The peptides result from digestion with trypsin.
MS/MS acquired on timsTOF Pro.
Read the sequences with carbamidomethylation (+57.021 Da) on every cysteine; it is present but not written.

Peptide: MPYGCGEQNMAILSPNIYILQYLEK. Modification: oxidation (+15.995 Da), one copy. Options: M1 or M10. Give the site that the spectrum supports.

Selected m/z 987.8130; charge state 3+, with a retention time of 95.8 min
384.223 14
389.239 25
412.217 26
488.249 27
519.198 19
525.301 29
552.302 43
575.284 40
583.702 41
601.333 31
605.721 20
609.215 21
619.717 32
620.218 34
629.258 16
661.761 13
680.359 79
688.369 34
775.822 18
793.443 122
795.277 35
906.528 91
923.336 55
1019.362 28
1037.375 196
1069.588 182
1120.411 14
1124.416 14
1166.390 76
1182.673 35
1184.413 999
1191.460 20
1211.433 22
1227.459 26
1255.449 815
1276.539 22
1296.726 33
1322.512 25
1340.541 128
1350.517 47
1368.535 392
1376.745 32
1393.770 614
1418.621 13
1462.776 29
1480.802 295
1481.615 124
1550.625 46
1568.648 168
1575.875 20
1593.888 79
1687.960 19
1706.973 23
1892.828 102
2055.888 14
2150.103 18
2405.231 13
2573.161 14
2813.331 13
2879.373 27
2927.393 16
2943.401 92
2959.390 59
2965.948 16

M10 fits b7 at 795.277, b8 at 923.336 and b9 at 1037.375; the alternative, M1, fails to. Site assignment: M10 (MPYGCGEQNM(+15.99)AILSPNIYILQYLEK).

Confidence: 0.98
Annotated peaks: {"y3": 389.239, "internal LSPN": 412.217, "internal PNIY": 488.249, "y4": 552.302, "internal PNIYI": 601.333, "b5": 609.215, "y5": 680.359, "y6": 793.443, "b7": 795.277, "y7": 906.528, "b8": 923.336, "b9-H2O": 1019.362, "b9": 1037.375, "y8": 1069.588, "b10-CH4SO": 1120.411, "y9": 1182.673, "b10": 1184.413, "b11-CH4SO": 1191.460, "a11": 1227.459, "b11": 1255.449, "y10": 1296.726, "a12": 1340.541, "b12-H2O": 1350.517, "b12": 1368.535, "y11-NH3": 1376.745, "y11": 1393.770, "y12": 1480.802, "b13": 1481.615, "b14-H2O": 1550.625, "b14": 1568.648, "y13-H2O": 1575.875, "y13": 1593.888, "y14": 1706.973, "b17": 1892.828, "b18": 2055.888, "y18-NH3": 2150.103, "b22": 2573.161, "y24-NH3": 2813.331}